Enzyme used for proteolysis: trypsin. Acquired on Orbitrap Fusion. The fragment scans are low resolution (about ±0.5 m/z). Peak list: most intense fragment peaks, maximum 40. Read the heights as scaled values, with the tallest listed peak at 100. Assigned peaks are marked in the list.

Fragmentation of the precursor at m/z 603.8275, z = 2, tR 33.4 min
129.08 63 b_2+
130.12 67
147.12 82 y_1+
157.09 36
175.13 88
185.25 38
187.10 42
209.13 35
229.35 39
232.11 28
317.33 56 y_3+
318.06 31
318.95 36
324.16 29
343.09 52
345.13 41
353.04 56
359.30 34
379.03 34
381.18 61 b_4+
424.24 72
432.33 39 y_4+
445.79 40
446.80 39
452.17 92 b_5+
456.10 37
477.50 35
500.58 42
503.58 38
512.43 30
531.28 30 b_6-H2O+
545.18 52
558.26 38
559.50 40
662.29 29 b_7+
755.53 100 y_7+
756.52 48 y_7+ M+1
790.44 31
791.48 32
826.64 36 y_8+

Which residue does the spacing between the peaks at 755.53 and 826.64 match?
Measured gap 71.11 versus residue mass 71.04: a match to alanine (A).

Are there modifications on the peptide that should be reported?
No, none to report.

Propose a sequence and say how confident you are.
AGDHAPLIDAVK - confident

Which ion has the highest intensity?
Peak at m/z 755.53, assigned y_7+: the last 7 residues (PLIDAVK), charge 1+.

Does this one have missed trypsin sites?
Missed sites: 0.

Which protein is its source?
Siderophore-interacting protein (MSMEI_2452, I7FBN4), residues 208 to 219.

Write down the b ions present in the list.
b2, b4, b5 and b7.